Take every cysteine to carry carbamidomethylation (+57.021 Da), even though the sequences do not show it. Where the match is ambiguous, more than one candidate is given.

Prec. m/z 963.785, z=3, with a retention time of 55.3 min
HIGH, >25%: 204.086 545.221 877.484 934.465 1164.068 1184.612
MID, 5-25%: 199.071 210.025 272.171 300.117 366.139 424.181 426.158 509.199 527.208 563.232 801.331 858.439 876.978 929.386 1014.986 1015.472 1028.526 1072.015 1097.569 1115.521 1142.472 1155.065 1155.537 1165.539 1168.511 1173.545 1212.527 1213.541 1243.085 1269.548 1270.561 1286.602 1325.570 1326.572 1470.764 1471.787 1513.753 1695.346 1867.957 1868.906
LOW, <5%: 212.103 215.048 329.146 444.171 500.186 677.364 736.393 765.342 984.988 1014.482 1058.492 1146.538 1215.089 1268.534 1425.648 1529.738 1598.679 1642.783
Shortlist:
1. TSESGTPSSSTPQEN[Deamidated]TISGYSLLTCKR (prob. 0.95)
Modified residues: deamidation on N15
Chemical formula: C118H193N33O49S
Calculated mass: 2888.3346 Da
Matched intensity: 46%
Cleavages seen: 13 of 26
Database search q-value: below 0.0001
From protein: Plasma kallikrein (KLKB1, P03952)
Location: 260-286
Protein's organism: Homo sapiens
Neutral mass: 2888.333 Da
What each peak is:
mz,ion
677.36,y5+
877.48,y7+
1097.57,y9+
1184.61,y10+
1513.75,y13+
1642.78,y14+
1867.96,y16+
934.47,y16++
984.99,y17++
1072.02,y19++
1115.52,y20++
1164.07,y21++
1243.09,y23++
1286.60,y24++
563.23,b6+
1155.07,y21-H2O++
1155.54,y21-NH3++
300.12,b3-H2O+
444.17,b5-H2O+
545.22,b6-H2O+

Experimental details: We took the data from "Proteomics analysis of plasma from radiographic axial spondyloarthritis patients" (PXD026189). Sample species: Homo sapiens. Recorded for this sample: material: depleted plasma; treatment: adalimumab; clinical group: axial spondyloarthritis, non-responder. Enzyme used for proteolysis: trypsin. Instrument: Q Exactive HF.